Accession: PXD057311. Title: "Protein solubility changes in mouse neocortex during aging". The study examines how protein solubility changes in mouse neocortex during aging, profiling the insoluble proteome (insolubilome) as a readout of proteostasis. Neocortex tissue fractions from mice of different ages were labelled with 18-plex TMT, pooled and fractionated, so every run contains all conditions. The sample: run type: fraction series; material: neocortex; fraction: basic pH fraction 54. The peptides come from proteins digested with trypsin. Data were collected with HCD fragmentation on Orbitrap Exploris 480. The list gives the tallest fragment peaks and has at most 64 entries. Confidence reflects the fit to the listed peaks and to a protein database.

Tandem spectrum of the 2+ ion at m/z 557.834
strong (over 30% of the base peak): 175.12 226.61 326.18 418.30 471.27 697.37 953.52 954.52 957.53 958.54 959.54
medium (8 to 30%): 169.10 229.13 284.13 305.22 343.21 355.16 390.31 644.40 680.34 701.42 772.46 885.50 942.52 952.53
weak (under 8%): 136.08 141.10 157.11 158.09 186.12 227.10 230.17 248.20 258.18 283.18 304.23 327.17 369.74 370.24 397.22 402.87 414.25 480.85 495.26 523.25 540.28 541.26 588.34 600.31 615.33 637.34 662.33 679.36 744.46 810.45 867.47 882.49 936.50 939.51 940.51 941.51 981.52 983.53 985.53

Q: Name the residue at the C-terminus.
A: Arginine (R).

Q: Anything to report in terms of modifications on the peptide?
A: Modified: yes (a TMTpro tag on the N-terminus).

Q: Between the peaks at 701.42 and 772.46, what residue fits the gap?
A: Observed difference: 71.04. Matching residue: alanine (A). Residue mass: 71.04.

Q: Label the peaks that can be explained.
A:
175.12 → y1 +R
343.21 → y3 +PA
414.25 → y4 +A
471.27 → y5 +G
600.31 → y6 +E
697.37 → y7 +P
418.30 → b1 +[TMTpro]-L
644.40 → b3 +PE
701.42 → b4 +G
772.46 → b5 +A
157.11 → y1-H2O
158.09 → y1-NH3
229.13 → y2-NH3
326.18 → y3-NH3
397.22 → y4-NH3
679.36 → y7-H2O
680.34 → y7-NH3
390.31 → a1
744.46 → a5
284.13 → int PEG
355.16 → int PEGA
523.25 → int PEGAPA
305.22 → intact tag

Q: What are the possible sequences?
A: [TMTpro]-LPEGAPAR
Posterior probability: 99%
Alternatives: -